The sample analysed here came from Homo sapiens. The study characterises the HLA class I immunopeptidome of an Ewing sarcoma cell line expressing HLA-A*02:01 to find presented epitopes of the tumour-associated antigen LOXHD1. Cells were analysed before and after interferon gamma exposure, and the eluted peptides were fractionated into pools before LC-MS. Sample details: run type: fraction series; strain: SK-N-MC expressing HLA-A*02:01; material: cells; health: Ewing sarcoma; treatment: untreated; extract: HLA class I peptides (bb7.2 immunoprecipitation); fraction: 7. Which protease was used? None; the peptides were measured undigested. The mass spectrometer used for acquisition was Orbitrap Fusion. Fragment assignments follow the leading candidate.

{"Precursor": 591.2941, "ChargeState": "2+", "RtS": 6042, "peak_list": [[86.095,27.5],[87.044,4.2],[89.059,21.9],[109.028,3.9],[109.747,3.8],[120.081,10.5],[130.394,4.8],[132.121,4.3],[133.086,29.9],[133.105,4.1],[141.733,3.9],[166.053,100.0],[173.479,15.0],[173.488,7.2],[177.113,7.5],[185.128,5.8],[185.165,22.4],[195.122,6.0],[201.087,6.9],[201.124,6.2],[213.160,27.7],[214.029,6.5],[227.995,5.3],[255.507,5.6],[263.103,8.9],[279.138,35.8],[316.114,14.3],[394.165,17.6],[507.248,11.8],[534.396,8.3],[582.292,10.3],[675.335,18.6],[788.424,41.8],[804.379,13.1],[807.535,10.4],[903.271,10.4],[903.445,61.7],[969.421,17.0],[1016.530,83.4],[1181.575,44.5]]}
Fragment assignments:
immonium L/I	86.10
immonium F	120.08
y1	166.05
internal-LA	185.13
a2	185.17
internal-AE	201.09
b2	213.16
internal-DF	263.10
y2	279.14
internal-AED	316.11
y3	394.17
y4	507.25
precursor-H2O²⁺	582.29
b6	675.34
b7	788.42
b8	903.45
y8	969.42
b9	1016.53
precursor	1181.58
Peptide call: VLAEDFLDIM[Oxidation] (prob. 99%)
Mods: oxidation on M10; Molecular formula: C53H84N10O18S; Calculated mass: 1180.5686 Da; Backbone bonds with an ion: 5 of 9; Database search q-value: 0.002; Observed mass: 1180.574 Da; Order not fixed by the main ion series: V1-L2, A3-F6